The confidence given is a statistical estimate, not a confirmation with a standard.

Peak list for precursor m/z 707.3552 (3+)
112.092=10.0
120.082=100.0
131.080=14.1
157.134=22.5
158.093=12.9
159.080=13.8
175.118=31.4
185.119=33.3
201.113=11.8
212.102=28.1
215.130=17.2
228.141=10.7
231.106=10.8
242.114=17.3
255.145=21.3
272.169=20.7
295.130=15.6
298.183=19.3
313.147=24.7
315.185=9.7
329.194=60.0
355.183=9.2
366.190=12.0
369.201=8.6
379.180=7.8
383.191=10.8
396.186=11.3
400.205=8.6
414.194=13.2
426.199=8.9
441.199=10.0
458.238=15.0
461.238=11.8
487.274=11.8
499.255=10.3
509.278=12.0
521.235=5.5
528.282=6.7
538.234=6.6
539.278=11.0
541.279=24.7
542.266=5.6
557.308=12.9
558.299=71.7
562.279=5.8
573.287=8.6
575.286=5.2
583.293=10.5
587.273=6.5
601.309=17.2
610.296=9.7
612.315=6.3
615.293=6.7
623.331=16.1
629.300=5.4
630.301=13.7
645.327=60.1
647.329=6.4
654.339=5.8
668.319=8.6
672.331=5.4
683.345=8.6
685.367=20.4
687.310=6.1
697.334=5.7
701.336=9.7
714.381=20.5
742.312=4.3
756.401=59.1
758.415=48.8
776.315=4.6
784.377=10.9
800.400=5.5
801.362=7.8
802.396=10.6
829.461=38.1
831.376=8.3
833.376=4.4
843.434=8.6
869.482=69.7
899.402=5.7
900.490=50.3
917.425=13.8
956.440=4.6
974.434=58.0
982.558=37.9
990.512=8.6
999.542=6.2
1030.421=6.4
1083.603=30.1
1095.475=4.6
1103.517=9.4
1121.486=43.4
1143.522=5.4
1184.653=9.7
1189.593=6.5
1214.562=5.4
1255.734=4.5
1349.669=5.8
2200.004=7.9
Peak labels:
  120.082 immonium F
  158.093 y1-NH3
  175.118 y1
  242.114 internal-SPG
  461.238 y5
  541.279 y6-NH3
  558.299 y6
  573.287 b6
  630.301 b7
  645.327 y7
  701.336 b8
  758.415 y8
  784.377 b9-H2O
  802.396 b9
  829.461 y9
  899.402 b10-H2O
  900.490 y10
  917.425 b10
  956.440 b11-H2O
  974.434 b11
  999.542 y11
  1121.486 b12
First choice: KGMNAAGATDGFVAALSPGSAAR
Certainty: confident, 99%
Formula: C89H146N28O30S; Calculated mass: 2119.0480 Da; Explained intensity: 39%; Bond coverage: 14 of 22; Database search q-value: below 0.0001; From protein: Methionine synthase II (Cobalamin-independent) (Cgl2129, Q8NNQ9); Residues: 168-190; Precursor neutral mass: 2119.044 Da; Order taken from the database: K1-A6, G19-A22

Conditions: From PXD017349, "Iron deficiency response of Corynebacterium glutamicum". The analysed material came from Corynebacterium glutamicum ATCC 13032. Experimental condition: strain: ATCC 13032; genotype: wild type; material: cells; medium: glucose minimal medium; time: late exponential phase; treatment: regular iron; dose: 36 µM iron. Enzyme: trypsin. Run on TripleTOF 6600.